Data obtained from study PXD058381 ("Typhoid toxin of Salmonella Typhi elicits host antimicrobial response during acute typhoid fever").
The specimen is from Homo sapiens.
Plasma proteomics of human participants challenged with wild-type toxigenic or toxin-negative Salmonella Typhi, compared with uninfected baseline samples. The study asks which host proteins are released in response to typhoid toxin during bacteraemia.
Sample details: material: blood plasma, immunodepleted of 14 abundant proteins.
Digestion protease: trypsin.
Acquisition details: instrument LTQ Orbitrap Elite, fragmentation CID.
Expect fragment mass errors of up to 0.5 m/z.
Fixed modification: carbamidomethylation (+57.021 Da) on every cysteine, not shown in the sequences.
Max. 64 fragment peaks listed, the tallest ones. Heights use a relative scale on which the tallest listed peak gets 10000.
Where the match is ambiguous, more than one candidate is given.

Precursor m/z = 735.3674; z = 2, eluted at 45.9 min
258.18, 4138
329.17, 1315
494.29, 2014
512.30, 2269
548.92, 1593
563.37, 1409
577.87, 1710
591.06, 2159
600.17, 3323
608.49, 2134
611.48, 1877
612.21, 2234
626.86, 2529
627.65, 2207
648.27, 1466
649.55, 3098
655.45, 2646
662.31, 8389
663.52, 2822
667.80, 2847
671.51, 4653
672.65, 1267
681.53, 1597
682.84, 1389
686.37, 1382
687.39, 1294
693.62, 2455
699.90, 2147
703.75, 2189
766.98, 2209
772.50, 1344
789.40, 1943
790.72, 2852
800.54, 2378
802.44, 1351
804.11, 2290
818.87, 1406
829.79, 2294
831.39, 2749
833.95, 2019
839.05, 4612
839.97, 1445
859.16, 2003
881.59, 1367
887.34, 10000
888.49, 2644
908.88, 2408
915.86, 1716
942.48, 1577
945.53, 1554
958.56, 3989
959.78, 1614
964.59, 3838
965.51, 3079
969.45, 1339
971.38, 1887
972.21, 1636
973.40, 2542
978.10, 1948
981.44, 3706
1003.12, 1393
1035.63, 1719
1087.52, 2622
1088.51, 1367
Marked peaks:
y7 887.34
y5 662.31
y8 958.56
y9 1087.52
b4 512.30
y10(2+) 608.49
b4-H2O 494.29
y9 isotope 1088.51
Peptide candidates:
  (+27.99)-LIQEAPKPECEK (confidence 80%)